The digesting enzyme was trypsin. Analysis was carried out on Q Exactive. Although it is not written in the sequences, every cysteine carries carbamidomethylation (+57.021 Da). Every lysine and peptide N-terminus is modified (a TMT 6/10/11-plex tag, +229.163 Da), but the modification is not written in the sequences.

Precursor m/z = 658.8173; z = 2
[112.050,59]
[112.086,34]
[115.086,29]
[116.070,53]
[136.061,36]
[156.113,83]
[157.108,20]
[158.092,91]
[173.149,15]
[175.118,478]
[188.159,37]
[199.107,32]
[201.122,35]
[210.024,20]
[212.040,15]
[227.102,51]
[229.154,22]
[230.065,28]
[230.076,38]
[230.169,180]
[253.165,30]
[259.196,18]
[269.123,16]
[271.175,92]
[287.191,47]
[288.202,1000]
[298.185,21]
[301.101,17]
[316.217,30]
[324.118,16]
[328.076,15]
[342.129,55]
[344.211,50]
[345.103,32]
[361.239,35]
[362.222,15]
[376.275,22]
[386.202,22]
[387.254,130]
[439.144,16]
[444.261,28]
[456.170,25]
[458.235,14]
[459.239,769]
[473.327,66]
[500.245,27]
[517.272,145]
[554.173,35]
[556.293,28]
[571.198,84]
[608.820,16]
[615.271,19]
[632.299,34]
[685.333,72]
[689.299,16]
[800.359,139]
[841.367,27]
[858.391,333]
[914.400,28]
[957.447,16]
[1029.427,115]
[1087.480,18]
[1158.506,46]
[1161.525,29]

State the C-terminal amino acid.
Arginine, R.

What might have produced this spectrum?
GGDPEDNDIR (prob. 99%)

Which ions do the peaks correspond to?
immonium R-NH3 (112.09), y1-H2O (157.11), y1-NH3 (158.09), y1 (175.12), internal-PE-CO (199.11), internal-PE (227.10), internal-DN (230.08), intact tag (230.17), a1 (259.20), y2-NH3 (271.18), b1 (287.19), y2 (288.20), a2 (316.22), internal-DPE-H2O (324.12), internal-DPE (342.13), b2 (344.21), internal-DND (345.10), y3-NH3 (386.20), internal-PEDN (456.17), b3 (459.24), y4-NH3 (500.25), y4 (517.27), b4 (556.29), internal-PEDND (571.20), y5-NH3 (615.27), y5 (632.30), b5 (685.33), b6 (800.36), y7-NH3 (841.37), y7 (858.39), b7 (914.40), b8 (1029.43)

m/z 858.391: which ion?
m/z 858.391 corresponds to y7, i.e. the last 7 residues (PEDNDIR), charge 1+.

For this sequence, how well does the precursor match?
Against the calculated m/z of 658.8176, the error is -0.5 ppm.